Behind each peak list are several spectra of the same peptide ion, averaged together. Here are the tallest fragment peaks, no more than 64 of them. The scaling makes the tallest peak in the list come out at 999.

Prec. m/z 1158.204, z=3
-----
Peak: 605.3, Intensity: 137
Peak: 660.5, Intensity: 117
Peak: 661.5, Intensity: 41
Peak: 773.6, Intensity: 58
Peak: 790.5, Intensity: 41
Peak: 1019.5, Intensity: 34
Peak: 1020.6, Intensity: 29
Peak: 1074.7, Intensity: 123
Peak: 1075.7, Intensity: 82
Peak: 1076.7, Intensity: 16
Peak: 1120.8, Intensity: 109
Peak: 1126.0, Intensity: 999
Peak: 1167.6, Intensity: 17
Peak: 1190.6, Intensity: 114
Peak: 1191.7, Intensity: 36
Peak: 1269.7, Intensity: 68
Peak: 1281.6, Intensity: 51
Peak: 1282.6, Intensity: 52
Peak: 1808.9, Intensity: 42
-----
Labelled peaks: none
Match: none found

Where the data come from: The sample comes from Plasmodium falciparum. Ion dissociation was performed by CID. Fragment masses are of low resolution, good to about 0.5 m/z.